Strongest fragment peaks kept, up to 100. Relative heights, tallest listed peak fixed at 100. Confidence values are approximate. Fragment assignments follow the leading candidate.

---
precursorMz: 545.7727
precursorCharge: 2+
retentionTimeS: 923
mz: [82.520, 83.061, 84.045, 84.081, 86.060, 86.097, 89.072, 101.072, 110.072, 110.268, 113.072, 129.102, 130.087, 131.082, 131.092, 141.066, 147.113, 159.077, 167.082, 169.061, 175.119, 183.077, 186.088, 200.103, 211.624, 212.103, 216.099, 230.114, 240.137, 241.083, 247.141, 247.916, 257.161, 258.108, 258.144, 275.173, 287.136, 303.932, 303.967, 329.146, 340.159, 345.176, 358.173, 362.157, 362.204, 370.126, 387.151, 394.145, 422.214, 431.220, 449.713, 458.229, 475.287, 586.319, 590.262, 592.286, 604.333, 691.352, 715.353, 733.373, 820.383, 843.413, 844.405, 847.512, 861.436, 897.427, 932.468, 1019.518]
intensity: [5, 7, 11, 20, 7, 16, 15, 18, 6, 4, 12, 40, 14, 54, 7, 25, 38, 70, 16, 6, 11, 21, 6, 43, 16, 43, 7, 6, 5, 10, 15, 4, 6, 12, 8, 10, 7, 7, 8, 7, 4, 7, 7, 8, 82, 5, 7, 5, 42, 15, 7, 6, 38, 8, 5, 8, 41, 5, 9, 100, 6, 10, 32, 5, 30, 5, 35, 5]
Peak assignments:
- E-H2O immonium, 84.045
- K-NH3 immonium, 84.081
- L/I immonium, 86.097
- Q immonium, 101.072
- y_1-H2O, 129.102
- y_1-NH3, 130.087
- a_2, 131.082
- b_2-H2O, 141.066
- y_1, 147.113
- b_2, 159.077
- int AQ, 200.103
- b_3-H2O, 212.103
- int SQ, 216.099
- b_3, 230.114
- y_2-H2O, 257.161
- int QE, 258.108
- y_2-NH3, 258.144
- y_2, 275.173
- int SAQ, 287.136
- int AQE, 329.146
- b_4-H2O, 340.159
- y_3-NH3, 345.176
- b_4, 358.173
- y_3, 362.204
- int QEE, 387.151
- y_7-H2O++, 422.214
- y_7++, 431.220
- y_8-NH3++, 458.229
- y_4, 475.287
- y_5-H2O, 586.319
- y_5, 604.333
- y_6, 733.373
- y_7-H2O, 843.413
- y_7-NH3, 844.405
- y_7, 861.436
- y_8, 932.468
ID: ASAQEEISQK [99%]
Mods: none
Calculated mass: 1089.5302 Da
Explained intensity: 78%
Backbone bonds with an ion: 8 of 9
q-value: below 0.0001
Measured neutral mass: 1089.531 Da
Order not fixed by the main ion series: A1-S2

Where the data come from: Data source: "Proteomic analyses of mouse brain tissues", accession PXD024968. Sample organism: Mus musculus. Tissue proteins run briefly into an SDS-PAGE gel, single band excised, trypsin digested; label-free shotgun LC-MS/MS on a Q Exactive HF; Mascot search against mouse SwissProt. Digest: trypsin. Measured on Q Exactive HF (HCD).